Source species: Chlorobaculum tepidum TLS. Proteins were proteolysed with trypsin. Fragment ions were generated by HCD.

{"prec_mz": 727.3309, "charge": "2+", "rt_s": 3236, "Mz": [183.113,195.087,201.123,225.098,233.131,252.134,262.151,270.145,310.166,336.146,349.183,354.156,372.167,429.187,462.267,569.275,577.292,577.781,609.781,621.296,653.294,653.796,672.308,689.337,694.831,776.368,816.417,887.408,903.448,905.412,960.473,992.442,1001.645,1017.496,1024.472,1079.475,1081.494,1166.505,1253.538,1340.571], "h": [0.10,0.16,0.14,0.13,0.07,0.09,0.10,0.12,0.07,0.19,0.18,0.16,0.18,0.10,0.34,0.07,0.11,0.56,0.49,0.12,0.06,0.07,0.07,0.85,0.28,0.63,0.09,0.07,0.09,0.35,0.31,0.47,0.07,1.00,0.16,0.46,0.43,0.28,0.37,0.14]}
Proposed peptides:
  LSSSSSESPGWSSR (confident)
Chemical formula: C59H92N18O25
Explained intensity: 44%
Backbone bonds with an ion: 10 of 13
Stretches of unproven order: P9-W11, S13-R14
Ions assigned:
b2-H2O	183.113
b2	201.123
y2	262.151
b3-H2O	270.145
y3	349.183
y6-NH3	672.308
y6	689.337
y7	776.368
y8-H2O	887.408
y8	905.412
y9	992.442
y10	1079.475
y11	1166.505
y12	1253.538
y13	1340.571